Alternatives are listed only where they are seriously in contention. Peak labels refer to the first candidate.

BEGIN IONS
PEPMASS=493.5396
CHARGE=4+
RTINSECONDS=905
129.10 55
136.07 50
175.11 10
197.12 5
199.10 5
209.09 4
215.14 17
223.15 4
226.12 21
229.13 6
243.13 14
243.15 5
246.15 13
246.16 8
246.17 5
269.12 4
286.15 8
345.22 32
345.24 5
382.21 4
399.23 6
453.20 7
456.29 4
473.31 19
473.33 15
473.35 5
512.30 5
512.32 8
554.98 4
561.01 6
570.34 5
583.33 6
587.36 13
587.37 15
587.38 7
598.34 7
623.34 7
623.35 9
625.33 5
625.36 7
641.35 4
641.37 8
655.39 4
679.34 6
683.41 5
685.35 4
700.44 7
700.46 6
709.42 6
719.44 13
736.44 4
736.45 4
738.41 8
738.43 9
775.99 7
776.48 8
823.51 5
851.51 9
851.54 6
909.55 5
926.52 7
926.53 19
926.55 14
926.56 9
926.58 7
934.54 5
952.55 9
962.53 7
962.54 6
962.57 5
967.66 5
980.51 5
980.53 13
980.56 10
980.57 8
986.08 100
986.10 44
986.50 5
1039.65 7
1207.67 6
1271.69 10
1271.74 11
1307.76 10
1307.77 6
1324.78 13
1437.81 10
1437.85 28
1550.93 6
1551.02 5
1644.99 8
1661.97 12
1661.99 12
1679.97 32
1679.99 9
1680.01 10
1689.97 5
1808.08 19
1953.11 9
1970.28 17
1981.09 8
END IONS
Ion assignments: 136.07 = imm. Y; 175.11 = y1; 229.13 = y2-NH3; 246.16 = y2; 345.22 = y3; 456.29 = y4-NH3; 473.31 = y4; 512.32 = internal LIER; 570.34 = y5-NH3; 587.36 = y5; 598.34 = y10^2; 683.41 = y6-NH3; 700.44 = y6; 719.44 = y12^2; 775.99 = y13^2; 909.55 = y8-NH3; 926.55 = y8; 986.08 = p^2; 1039.65 = y9; 1271.69 = b10; 1307.76 = y11-NH3; 1324.78 = y11; 1437.85 = y12; 1550.93 = y13; 1661.97 = y14-H2O; 1679.99 = y14; 1808.08 = y15
Proposed peptide: YKELIERIPELNKVAR (confidence 99%)
Backbone bonds with an ion: 14 of 15
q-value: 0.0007
Protein match: Transferrin receptor protein 1 (TFRC, P02786)
Protein's organism: Homo sapiens
Observed mass: 1970.129 Da
Order taken from the database: P9-E10

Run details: Sample species: Homo sapiens. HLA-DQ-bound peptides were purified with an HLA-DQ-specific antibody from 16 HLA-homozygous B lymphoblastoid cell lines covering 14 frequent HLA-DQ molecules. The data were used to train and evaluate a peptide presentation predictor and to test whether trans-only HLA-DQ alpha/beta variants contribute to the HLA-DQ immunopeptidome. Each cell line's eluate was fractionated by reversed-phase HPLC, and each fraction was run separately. The sample: run type: fraction series; strain: IHW09060; material: HLA-homozygous B lymphoblastoid cells; medium: RPMI with 15% fetal bovine serum and sodium pyruvate; extract: HLA-DQ-bound peptides (SPVL3 antibody affinity eluate); fraction: RP-HPLC fraction 21. Sample preparation did not include digestion with a protease. MS/MS acquired on TripleTOF 5600.